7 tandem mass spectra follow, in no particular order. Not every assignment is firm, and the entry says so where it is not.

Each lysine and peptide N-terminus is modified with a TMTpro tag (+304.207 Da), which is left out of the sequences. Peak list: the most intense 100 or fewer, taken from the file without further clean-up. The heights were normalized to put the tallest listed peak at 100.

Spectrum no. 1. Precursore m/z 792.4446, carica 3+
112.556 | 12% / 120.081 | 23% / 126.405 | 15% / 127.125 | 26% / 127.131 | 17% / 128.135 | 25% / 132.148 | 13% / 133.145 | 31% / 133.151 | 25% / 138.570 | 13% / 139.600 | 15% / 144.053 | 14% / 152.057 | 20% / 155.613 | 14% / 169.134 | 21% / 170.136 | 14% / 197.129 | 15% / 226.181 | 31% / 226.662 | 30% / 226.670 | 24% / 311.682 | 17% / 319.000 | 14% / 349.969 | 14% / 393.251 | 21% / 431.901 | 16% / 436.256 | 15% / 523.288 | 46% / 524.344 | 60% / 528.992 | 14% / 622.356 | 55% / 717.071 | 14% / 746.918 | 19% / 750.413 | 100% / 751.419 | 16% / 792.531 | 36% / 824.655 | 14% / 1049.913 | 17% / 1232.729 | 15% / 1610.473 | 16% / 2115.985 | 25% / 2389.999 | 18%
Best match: MSVQPTVSLGGFEITPPVVL - 0.90
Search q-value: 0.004 | Protein: Nucleophosmin (NPM1, P06748) | Measured neutral mass: 2374.312 Da
Peak labels: 120.081 imm F, 127.125 reporter ion, 127.131 reporter ion, 128.135 reporter ion, 132.148 reporter ion, 133.145 reporter ion, 133.151 reporter ion, 169.134 int(PV-CO), 197.129 int(PV), 393.251 int(PPVV), 436.256 b1, 523.288 b2, 524.344 y5, 622.356 b3, 750.413 b4, 751.419 b4 13C

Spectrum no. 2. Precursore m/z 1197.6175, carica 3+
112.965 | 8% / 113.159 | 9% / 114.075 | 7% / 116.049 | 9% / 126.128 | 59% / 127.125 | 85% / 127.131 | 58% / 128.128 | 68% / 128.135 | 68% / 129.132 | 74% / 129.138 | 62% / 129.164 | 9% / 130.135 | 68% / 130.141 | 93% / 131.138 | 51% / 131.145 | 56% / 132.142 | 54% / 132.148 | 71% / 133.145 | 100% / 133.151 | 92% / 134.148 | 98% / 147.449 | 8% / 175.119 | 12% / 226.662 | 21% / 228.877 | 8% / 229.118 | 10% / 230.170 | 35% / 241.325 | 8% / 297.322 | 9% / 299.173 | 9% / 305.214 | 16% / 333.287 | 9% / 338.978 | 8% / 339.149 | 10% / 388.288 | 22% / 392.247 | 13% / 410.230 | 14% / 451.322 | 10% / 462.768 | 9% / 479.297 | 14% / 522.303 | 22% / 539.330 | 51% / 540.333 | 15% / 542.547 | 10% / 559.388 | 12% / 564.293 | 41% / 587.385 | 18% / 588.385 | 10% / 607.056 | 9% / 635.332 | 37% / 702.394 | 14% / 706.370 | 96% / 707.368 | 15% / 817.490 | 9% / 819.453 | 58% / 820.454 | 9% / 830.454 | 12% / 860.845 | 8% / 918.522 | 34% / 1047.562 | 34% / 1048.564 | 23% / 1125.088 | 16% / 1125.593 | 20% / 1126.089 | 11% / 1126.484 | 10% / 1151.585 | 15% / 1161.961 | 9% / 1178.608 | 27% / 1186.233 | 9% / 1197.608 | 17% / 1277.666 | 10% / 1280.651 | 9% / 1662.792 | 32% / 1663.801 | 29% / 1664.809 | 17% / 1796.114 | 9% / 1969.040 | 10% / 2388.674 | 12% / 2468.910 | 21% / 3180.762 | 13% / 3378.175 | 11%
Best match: SGDAAIVEMVPGKPM(+15.99)CVESFSQYPPLGR via the M+1 peak - 0.95
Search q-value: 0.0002 | Protein: Elongation factor 1-alpha 2 (EEF1A2, Q05639) | Measured neutral mass: 3589.831 Da (M+1 peak)
Peak labels: 126.128 reporter ion, 127.125 reporter ion, 127.131 reporter ion, 128.128 reporter ion, 128.135 reporter ion, 129.132 reporter ion, 129.138 reporter ion, 130.135 reporter ion, 130.141 reporter ion, 131.138 reporter ion, 131.145 reporter ion, 132.142 reporter ion, 132.148 reporter ion, 133.145 reporter ion, 133.151 reporter ion, 134.148 reporter ion, 175.119 y1, 229.118 int(VE), 305.214 intact tag, 392.247 b1, 522.303 y5-NH3, 539.330 y5, 540.333 y5 13C, 564.293 b3, 587.385 int(PGK), 588.385 int(PGK) 13C, 635.332 b4, 702.394 y6, 706.370 b5, 707.368 b5 13C, 819.453 b6, 820.454 b6 13C, 830.454 y7, 918.522 b7, 1047.562 b8, 1048.564 b8 13C, 1151.585 y10, 1178.608 b9, 1277.666 b10, 1662.792 y15-CH4SO, 1663.801 y15-CH4SO 13C, 1664.809 y15-CH4SO 13C2

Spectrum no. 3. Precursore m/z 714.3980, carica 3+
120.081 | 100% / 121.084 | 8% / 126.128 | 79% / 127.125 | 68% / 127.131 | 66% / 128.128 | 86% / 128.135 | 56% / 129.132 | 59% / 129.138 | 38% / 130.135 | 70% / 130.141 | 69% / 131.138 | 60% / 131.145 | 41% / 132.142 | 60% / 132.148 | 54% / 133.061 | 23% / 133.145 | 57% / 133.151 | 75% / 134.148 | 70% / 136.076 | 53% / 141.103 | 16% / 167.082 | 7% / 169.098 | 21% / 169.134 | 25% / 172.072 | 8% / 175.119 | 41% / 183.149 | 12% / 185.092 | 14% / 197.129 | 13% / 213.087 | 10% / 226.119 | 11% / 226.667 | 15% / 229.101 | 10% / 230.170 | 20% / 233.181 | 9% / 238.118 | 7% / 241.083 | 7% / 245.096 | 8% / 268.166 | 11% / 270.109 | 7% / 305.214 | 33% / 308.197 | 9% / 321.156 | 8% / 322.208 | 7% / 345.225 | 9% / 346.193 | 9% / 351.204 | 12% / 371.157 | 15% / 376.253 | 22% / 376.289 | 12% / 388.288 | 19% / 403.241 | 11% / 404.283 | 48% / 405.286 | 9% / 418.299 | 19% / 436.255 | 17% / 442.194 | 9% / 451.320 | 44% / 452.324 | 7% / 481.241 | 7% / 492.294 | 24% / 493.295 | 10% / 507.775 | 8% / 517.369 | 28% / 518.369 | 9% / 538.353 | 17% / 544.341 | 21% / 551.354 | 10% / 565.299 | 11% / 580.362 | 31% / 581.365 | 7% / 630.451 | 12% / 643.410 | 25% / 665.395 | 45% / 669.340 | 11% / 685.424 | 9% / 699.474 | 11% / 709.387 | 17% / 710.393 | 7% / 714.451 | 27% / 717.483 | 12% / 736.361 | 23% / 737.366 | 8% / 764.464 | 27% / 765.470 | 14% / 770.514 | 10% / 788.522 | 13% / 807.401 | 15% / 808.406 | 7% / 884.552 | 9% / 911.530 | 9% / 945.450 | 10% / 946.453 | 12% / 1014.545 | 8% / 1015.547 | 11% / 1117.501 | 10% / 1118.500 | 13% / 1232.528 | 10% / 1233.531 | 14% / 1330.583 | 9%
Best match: VFNVFCLYGNVEK via the M+1 peak - 0.99
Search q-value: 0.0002 | Protein: Heterogeneous nuclear ribonucleoprotein L (HNRNPL, P14866) | Measured neutral mass: 2140.172 Da (M+1 peak)
Peak labels: 120.081 imm F, 121.084 imm F 13C, 126.128 reporter ion, 127.125 reporter ion, 127.131 reporter ion, 128.128 reporter ion, 128.135 reporter ion, 129.132 reporter ion, 129.138 reporter ion, 130.135 reporter ion, 130.141 reporter ion, 131.138 reporter ion, 131.145 reporter ion, 132.142 reporter ion, 132.148 reporter ion, 133.145 reporter ion, 133.151 reporter ion, 134.148 reporter ion, 136.076 imm Y, 305.214 intact tag, 376.289 a1, 404.283 b1, 405.286 b1 13C, 451.320 y1, 452.324 y1 13C, 551.354 b2, 580.362 y2, 581.365 y2 13C, 665.395 b3, 764.464 b4, 765.470 b4 13C, 911.530 b5, 1014.545 b6, 1015.547 b6 13C

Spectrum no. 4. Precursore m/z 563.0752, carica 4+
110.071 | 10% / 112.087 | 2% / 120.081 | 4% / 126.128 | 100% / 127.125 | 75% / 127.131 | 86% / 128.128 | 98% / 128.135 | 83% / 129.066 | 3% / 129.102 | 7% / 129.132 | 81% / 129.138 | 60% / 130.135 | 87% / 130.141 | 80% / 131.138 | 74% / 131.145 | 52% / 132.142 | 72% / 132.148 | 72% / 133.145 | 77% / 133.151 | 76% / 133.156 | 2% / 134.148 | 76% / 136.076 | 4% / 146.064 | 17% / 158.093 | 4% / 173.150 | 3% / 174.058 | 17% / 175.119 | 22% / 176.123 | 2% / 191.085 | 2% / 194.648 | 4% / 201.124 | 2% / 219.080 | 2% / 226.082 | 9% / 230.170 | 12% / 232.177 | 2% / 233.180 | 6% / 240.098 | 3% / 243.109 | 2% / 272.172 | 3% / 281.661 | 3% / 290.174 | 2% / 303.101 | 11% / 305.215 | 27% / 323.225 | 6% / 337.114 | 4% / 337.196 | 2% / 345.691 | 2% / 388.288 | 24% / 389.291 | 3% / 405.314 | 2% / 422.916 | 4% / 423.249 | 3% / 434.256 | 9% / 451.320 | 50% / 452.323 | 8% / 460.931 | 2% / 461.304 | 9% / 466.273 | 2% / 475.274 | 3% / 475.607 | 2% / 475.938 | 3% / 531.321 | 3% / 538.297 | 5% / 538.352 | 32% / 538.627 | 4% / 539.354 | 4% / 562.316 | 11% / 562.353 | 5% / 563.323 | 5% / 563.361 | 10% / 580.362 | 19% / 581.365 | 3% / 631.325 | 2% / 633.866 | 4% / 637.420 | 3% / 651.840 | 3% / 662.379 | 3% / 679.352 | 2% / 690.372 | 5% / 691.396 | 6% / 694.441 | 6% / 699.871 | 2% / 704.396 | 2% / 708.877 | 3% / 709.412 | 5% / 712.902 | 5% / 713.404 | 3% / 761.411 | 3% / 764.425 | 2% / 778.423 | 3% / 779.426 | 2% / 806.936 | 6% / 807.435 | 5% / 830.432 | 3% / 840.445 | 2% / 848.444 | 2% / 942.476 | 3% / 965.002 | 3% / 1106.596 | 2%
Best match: RKEEN(+0.98)GTMGVSK - 0.95
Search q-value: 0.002 | Protein: THO complex subunit 2 (THOC2, Q8NI27) | Measured neutral mass: 2248.272 Da
Peak labels: 112.087 imm R-NH3, 126.128 reporter ion, 127.125 reporter ion, 127.131 reporter ion, 128.128 reporter ion, 128.135 reporter ion, 129.132 reporter ion, 129.138 reporter ion, 130.135 reporter ion, 130.141 reporter ion, 131.138 reporter ion, 131.145 reporter ion, 132.142 reporter ion, 132.148 reporter ion, 133.145 reporter ion, 133.151 reporter ion, 133.156 reporter ion, 134.148 reporter ion, 305.215 intact tag, 422.916 b5+++, 423.249 b5+++ 13C, 451.320 y1, 452.323 y1 13C, 538.297 b9+++, 538.352 y2, 538.627 b9+++ 13C, 539.354 y2 13C, 633.866 b5++, 637.420 y3, 662.379 b6++, 691.396 int(KEE), 694.441 y4, 704.396 b7-NH3++, 712.902 b7++, 713.404 b7++ 13C, 778.423 b8++, 806.936 b9++, 807.435 b9++ 13C

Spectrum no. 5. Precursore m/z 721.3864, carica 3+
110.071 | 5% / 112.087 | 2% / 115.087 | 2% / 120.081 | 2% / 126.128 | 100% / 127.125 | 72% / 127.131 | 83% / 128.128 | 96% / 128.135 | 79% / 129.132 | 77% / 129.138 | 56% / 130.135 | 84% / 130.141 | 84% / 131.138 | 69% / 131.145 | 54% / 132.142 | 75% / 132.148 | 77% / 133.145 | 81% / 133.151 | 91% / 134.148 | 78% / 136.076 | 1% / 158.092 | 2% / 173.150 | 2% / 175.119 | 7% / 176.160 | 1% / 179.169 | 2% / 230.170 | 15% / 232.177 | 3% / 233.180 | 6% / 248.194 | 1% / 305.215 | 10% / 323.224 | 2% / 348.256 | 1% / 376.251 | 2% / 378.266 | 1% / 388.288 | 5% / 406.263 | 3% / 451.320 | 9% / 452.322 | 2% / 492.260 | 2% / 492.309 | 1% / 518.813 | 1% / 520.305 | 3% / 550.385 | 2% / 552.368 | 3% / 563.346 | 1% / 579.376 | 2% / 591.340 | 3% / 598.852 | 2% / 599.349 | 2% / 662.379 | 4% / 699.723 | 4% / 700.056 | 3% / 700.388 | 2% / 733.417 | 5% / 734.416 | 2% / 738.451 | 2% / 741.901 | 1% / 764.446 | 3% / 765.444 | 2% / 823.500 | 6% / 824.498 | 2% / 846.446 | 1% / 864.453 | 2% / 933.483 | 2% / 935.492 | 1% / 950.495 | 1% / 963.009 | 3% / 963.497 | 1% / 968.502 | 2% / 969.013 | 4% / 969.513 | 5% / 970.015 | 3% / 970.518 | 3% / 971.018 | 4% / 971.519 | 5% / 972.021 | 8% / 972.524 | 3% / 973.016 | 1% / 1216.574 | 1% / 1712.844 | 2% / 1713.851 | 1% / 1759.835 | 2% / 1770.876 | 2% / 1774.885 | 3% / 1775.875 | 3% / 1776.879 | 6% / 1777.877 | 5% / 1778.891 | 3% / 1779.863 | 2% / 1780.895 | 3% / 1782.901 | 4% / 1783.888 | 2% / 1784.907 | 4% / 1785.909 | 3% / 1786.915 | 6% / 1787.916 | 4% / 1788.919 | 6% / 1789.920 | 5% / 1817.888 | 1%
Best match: TNAAAMNM(+15.99)GRPFQK via the M+1 peak - 0.95
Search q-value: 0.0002 | Protein: La-related protein 4 (LARP4, Q71RC2) | Measured neutral mass: 2161.137 Da (M+1 peak)
Peak labels: 112.087 imm R-NH3, 120.081 imm F, 126.128 reporter ion, 127.125 reporter ion, 127.131 reporter ion, 128.128 reporter ion, 128.135 reporter ion, 129.132 reporter ion, 129.138 reporter ion, 130.135 reporter ion, 130.141 reporter ion, 131.138 reporter ion, 131.145 reporter ion, 132.142 reporter ion, 132.148 reporter ion, 133.145 reporter ion, 133.151 reporter ion, 134.148 reporter ion, 305.215 intact tag, 378.266 a1, 406.263 b1, 451.320 y1, 452.322 y1 13C, 492.309 a2, 518.813 y6++, 520.305 b2, 563.346 a3, 579.376 y2, 591.340 b3, 662.379 b4, 699.723 parent-CH4SO+++, 700.056 parent-CH4SO+++ 13C, 700.388 parent-CH4SO+++ 13C2, 733.417 b5, 734.416 b5 13C, 823.500 y4, 824.498 y4 13C, 846.446 b6-H2O, 864.453 b6

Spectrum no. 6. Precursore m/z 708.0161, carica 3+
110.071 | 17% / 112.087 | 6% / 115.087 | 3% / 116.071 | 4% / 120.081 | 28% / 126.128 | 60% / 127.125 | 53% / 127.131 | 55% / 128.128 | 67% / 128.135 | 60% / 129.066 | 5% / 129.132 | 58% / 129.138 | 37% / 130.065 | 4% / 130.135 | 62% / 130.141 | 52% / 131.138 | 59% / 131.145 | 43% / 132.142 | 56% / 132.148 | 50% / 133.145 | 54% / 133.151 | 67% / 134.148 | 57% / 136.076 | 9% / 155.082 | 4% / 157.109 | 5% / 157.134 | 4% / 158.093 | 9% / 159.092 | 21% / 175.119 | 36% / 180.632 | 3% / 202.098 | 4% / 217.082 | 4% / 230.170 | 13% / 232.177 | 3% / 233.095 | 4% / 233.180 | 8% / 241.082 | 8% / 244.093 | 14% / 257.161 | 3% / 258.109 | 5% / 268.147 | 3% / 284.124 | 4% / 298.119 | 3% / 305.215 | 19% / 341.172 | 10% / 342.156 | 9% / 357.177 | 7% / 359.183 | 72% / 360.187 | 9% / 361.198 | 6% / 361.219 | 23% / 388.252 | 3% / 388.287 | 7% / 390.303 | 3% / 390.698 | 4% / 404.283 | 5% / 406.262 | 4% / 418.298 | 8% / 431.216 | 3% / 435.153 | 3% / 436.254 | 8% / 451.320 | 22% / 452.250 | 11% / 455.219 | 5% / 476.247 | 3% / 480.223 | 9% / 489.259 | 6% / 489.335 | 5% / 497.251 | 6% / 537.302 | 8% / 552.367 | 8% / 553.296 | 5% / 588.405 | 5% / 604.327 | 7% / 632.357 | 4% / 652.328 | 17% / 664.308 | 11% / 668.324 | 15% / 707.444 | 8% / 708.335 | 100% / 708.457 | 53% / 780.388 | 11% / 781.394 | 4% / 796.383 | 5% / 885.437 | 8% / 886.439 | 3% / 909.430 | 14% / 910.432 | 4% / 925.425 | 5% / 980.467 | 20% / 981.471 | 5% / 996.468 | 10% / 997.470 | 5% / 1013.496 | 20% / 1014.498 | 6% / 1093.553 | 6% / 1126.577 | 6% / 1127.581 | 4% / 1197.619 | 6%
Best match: M(+15.99)TDQEAIQD(-18.01)LWQWR - 0.85; or other - 0.15
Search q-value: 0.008 | Protein: Nucleophosmin (NPM1, P06748) | Measured neutral mass: 2121.026 Da
Peak labels: 112.087 imm R-NH3, 126.128 reporter ion, 127.125 reporter ion, 127.131 reporter ion, 128.128 reporter ion, 128.135 reporter ion, 129.132 reporter ion, 129.138 reporter ion, 130.135 reporter ion, 130.141 reporter ion, 131.138 reporter ion, 131.145 reporter ion, 132.142 reporter ion, 132.148 reporter ion, 133.145 reporter ion, 133.151 reporter ion, 134.148 reporter ion, 157.109 y1-H2O, 158.093 y1-NH3, 159.092 imm W, 175.119 y1, 305.215 intact tag, 361.198 y2, 452.250 b1, 489.259 y3, 553.296 b2, 604.327 b3-CH4SO, 668.324 b3, 796.383 b4, 885.437 y6, 886.439 y6 13C, 925.425 b5, 996.468 b6, 997.470 b6 13C, 1013.496 y7, 1014.498 y7 13C, 1126.577 y8, 1127.581 y8 13C, 1197.619 y9

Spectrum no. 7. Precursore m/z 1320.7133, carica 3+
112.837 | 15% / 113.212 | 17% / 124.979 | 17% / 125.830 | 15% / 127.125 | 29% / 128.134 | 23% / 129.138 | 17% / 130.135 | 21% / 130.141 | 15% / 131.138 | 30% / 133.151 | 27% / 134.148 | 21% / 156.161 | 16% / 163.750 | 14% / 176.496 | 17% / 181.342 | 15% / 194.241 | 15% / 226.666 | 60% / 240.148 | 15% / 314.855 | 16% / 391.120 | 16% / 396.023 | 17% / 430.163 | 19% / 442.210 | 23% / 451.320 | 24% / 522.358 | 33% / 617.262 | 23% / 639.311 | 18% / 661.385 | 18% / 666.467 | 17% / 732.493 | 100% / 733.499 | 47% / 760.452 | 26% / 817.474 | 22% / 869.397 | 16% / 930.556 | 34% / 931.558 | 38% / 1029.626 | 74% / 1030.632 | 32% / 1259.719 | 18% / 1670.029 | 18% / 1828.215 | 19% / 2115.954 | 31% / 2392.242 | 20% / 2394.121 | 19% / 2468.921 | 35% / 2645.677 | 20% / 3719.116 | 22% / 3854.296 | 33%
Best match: IQDVGLVPMGGVM(+15.99)SGAVPAAAAQEAVEEDIPIAK via the M+2 peak - 0.30; or IQDVGLVPM(+15.99)GGVMSGAVPAAAAQEAVEEDIPIAK via the M+2 peak - 0.30; or other - 0.40
These differ only in where the modification sits.
Measured neutral mass: 3959.118 Da (M+2 peak)
Peak labels, assuming the first: 127.125 reporter ion, 128.134 reporter ion, 129.138 reporter ion, 130.135 reporter ion, 130.141 reporter ion, 131.138 reporter ion, 133.151 reporter ion, 134.148 reporter ion, 442.210 int(PMGGV), 451.320 y1, 522.358 y2, 661.385 b3, 732.493 y4, 733.499 y4 13C, 760.452 b4, 817.474 b5, 930.556 b6, 931.558 b6 13C, 1029.626 b7, 1030.632 b7 13C

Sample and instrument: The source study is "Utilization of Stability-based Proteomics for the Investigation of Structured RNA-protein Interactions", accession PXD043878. Biological source: Homo sapiens. Sample conditions: strain: LNCaP; material: nuclear lysate. Proteins were subjected to digestion with trypsin. The instrument in this experiment was Orbitrap Exploris 480; ions were fragmented by HCD.